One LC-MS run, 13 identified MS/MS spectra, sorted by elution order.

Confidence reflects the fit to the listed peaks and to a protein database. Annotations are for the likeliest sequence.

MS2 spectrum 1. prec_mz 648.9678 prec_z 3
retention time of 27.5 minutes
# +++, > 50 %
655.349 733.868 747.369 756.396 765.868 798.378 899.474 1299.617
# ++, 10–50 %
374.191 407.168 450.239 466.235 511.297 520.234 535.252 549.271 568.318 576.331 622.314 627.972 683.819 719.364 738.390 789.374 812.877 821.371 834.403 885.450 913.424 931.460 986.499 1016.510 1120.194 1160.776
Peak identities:
  511.30 y(5)
  568.32 y(6) +G
  655.35 y(7) +S
  756.40 y(8) +T
  738.39 y(8)-H2O
  821.37 y(15)-H2O++
Candidate sequences: {"DGIETHLM[+15.9949]M[+15.9949]ETSGHGAVK": 0.90}
Monoisotopic mass: 1943.8717 Da
Matched intensity: 17%

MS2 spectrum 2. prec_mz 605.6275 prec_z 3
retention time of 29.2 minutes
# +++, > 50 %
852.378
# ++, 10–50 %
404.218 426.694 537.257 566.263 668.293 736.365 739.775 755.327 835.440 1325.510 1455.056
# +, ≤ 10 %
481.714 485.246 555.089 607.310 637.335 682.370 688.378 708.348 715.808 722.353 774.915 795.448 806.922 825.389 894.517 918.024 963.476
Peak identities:
  537.26 y(5)
  668.29 y(6) +M
  755.33 y(7) +S
  852.38 y(8) +P
  426.69 y(8)++
  736.37 b(7)
  835.44 b(8) +V
  404.22 y(4)-H2O
  481.71 y(9)-H2O++
Candidate sequences: {"GLGLHEEVQPSMDSSTK": 0.90}
Monoisotopic mass: 1813.8516 Da
Matched intensity: 61%

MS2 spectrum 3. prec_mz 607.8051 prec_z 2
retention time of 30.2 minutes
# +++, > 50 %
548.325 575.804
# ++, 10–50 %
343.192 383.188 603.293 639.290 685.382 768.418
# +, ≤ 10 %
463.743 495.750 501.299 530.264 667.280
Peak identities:
  548.33 y(4)
  685.38 y(5) +H
  343.19 y(5)++
  495.75 y(8)++ +SAM[+15.9949]
  383.19 b(4)
  667.28 b(6) +M[+15.9949]H
  768.42 y(6)-CH4SO
  463.74 y(8)-CH4SO++
  603.29 b(6)-CH4SO
  639.29 a(6)
  575.80 p-CH4SO++
Candidate sequences: {"[-17.0265]-QLSAM[+15.9949]HPIYR": 0.90}
Monoisotopic mass: 1213.5914 Da
Matched intensity: 96%

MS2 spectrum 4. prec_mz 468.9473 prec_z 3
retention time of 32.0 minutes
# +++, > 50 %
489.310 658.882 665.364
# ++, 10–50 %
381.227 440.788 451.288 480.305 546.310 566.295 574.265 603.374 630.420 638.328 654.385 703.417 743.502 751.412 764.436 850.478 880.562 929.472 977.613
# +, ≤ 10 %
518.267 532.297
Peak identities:
  630.42 y(5)
  743.50 y(6) +L
  880.56 y(7) +H
  440.79 y(7)++
  977.61 y(8) +P
  489.31 y(8)++
  480.31 y(8)-H2O++
  658.88 y(11)-NH3++
  703.42 internal PHLLEL
Candidate sequences: {"AQDLPHLLELKK": 0.90}
Monoisotopic mass: 1403.8136 Da
Matched intensity: 50%

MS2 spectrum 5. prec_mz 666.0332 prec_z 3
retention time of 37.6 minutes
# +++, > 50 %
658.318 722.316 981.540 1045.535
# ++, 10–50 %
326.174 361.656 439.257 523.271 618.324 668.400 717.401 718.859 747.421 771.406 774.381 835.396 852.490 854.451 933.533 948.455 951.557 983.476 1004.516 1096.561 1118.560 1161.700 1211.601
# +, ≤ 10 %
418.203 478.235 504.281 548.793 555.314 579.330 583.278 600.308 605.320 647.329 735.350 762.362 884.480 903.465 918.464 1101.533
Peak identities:
  478.24 y(4)
  722.32 y(6) +PM[+15.9949]
  361.66 y(6)++
  835.40 y(7) +L
  418.20 y(7)++
  1045.54 y(9) +PI
  523.27 y(9)++
  555.31 b(5)
  668.40 b(6) +I
  852.49 b(8) +PS
  951.56 b(9) +V
  1161.70 b(11) +PI
  658.32 y(6)-CH4SO
  771.41 y(7)-CH4SO
  884.48 y(8)-CH4SO
  981.54 y(9)-CH4SO
  933.53 b(9)-H2O
  326.17 internal PLD
  439.26 internal PLDI
Candidate sequences: {"TKPLDIPSVPILPM[+15.9949]DTSR": 0.90}
Monoisotopic mass: 1995.0711 Da
Matched intensity: 60%

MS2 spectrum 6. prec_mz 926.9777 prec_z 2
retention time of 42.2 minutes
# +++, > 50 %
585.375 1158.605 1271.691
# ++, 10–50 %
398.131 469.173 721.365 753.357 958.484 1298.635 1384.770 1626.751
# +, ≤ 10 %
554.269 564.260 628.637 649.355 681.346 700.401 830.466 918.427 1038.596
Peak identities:
  585.38 y(5)
  700.40 y(6) +D
  958.48 y(8) +EE
  1158.61 y(10) +SL
  1271.69 y(11) +I
  1384.77 y(12) +L
  398.13 b(3) +SM[+15.9949]Y
  469.17 b(4) +A
Candidate sequences: {"SM[+15.9949]YALISLEEDPSLLR": 0.90}
Monoisotopic mass: 1851.9288 Da
Matched intensity: 70%

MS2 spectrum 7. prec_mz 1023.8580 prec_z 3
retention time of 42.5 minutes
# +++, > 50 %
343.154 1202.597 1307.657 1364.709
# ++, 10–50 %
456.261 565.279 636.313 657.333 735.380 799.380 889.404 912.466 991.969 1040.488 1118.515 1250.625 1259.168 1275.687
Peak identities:
  565.28 y(5)
  636.31 y(6) +A
  799.38 y(7) +Y
  912.47 y(8) +L
  1364.71 y(12)
  1202.60 y(22)++
  1307.66 y(24)++ +PL
  735.38 y(7)-CH4SO
  1250.63 y(11)-NH3
Candidate sequences: {"NEVLPLPGVGKEDLEDPQNLLYAGVM[+15.9949]SR": 0.90}
Monoisotopic mass: 3068.5489 Da
Matched intensity: 69%

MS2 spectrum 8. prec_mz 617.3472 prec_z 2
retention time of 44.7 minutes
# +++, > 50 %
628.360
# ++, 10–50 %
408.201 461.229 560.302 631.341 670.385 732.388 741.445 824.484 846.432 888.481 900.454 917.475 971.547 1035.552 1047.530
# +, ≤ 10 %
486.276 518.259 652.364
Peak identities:
  628.36 y(5)
  741.45 y(6) +L
  888.48 y(7) +M[+15.9949]
  1035.55 y(8) +F
  971.55 y(8)-CH4SO
Candidate sequences: {"VVFM[+15.9949]LPWLGR": 0.90}
Monoisotopic mass: 1232.6740 Da
Matched intensity: 49%
Taxon: Arabidopsis thaliana
Probable co-eluting peptide: IASLVADIFANTAVAENK/3 at m/z 616.34, with y(5) 560.30, y(6) 631.34, y(7) 732.39, y(8) 846.43, y(9) 917.48

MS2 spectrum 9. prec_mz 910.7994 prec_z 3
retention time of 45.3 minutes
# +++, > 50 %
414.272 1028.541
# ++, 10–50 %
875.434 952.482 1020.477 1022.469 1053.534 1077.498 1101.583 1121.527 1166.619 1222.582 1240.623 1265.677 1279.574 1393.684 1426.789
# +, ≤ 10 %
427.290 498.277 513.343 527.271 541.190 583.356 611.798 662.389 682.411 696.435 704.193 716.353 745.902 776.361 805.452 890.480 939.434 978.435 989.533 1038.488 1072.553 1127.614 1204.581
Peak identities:
  414.27 y(4)
  513.34 y(5) +V
  805.45 y(7) +EY
  952.48 y(8) +M[+15.9949]
  1053.53 y(9) +T
  527.27 y(9)++
  1166.62 y(10) +L
  1265.68 y(11) +V
  745.90 y(13)++ +PQ
  875.43 b(7)
  1038.49 b(8) +Y
  989.53 y(9)-CH4SO
  1020.48 b(8)-H2O
  1121.53 b(9)-H2O
  1222.58 b(10)-H2O
  776.36 internal PSIYWE
Candidate sequences: {"VPSIYWEYTTPQVLTM[+15.9949]EYVPGIK": 0.90}
Monoisotopic mass: 2729.3662 Da
Matched intensity: 44%

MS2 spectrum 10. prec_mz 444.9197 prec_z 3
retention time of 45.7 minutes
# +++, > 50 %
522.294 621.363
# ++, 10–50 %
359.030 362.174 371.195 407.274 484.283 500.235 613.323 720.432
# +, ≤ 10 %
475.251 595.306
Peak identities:
  522.29 y(4)
  621.36 y(5) +V
  720.43 y(6) +V
  484.28 b(4)
  613.32 b(5) +E
  595.31 b(5)-H2O
  362.17 internal VDF
  371.20 internal ELQ
  500.24 internal ELQE
Candidate sequences: {"LELQEVVDFLK": 0.90}
Monoisotopic mass: 1331.7337 Da
Matched intensity: 80%

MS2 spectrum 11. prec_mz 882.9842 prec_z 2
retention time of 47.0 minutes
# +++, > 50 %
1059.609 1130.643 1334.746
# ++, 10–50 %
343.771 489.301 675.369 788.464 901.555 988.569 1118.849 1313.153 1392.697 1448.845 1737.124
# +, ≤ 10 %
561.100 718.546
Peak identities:
  489.30 y(5)
  675.37 y(7) +GE
  788.46 y(8) +L
  988.57 y(10) +SL
  1059.61 y(11) +A
  1130.64 y(12) +A
  1334.75 y(14) +GF
Candidate sequences: {"VAM[+15.9949]IGFAASLLGEALTGK": 0.90}
Monoisotopic mass: 1763.9492 Da
Matched intensity: 65%

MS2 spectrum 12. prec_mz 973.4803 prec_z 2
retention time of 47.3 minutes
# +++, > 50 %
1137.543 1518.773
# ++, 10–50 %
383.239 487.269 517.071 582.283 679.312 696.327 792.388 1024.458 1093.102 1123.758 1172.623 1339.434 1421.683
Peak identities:
  487.27 y(4)
  1024.46 y(8)
  1137.54 y(9) +I
  1421.68 y(13)
  582.28 b(6)
  696.33 b(8) +GG
  679.31 b(8)-NH3
  792.39 b(9)-NH3
Candidate sequences: {"[-17.0265]-QSLVNGGGIIETC[+57.0215]FWPGK": 0.90}
Monoisotopic mass: 1944.9404 Da
Matched intensity: 55%

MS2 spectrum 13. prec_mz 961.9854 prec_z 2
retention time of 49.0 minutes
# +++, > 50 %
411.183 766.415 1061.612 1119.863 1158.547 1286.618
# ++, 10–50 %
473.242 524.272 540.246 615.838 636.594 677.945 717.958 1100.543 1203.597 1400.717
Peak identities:
  766.42 y(6)
  1158.55 y(9) +DNY
  1286.62 y(10) +Q
  524.27 b(5)
  473.24 internal PEFV
Candidate sequences: {"[-17.0265]-QAVELLQDNYPEFVFK": 0.90}
Monoisotopic mass: 1921.9462 Da
Matched intensity: 41%

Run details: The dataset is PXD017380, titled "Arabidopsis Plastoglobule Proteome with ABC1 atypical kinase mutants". The material is from Arabidopsis thaliana. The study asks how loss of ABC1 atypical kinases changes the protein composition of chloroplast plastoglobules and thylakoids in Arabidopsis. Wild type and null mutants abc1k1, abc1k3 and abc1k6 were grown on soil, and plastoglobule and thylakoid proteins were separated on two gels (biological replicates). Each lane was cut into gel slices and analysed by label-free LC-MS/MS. Experimental condition: strain: Col-0; time: 2.5 weeks growth; medium: soil, 16 hour photoperiod. Proteins were cut into peptides with trypsin. Instrument = Q Exactive.